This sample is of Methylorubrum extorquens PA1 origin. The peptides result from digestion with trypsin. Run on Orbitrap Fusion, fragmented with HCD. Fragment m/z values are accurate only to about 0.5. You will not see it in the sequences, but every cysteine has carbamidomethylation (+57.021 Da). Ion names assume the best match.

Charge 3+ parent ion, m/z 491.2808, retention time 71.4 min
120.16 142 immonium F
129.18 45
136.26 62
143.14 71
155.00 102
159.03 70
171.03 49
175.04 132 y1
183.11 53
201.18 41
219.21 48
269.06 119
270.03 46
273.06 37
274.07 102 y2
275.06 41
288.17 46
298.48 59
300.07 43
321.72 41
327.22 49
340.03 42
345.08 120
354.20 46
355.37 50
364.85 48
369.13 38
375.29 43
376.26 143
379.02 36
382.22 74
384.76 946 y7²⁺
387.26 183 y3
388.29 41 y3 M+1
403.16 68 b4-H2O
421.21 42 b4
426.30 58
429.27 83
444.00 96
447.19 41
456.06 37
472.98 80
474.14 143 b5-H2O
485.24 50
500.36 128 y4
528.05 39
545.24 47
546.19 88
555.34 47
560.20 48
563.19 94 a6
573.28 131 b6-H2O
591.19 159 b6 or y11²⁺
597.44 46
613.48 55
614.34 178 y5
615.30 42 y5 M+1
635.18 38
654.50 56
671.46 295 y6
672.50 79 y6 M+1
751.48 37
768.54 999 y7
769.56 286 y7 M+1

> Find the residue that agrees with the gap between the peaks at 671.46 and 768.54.
Observed 97.08, residue mass 97.05, matched to proline (P).

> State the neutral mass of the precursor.
First m/z − 1.00728, then × 3: 1470.821 Da.

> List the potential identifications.
FGSEAVIPGNIIVR [99%]

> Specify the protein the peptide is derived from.
Large ribosomal subunit protein bL27 (rpmA, A9VYM7), residues 26 to 39.

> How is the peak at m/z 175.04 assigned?
The identity of the m/z 175.04 peak is y1: the last residue (R), charge 1+.

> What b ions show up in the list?
b4.

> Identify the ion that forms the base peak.
m/z 768.54 represents y7, namely the last 7 residues (PGNIIVR), charge 1+.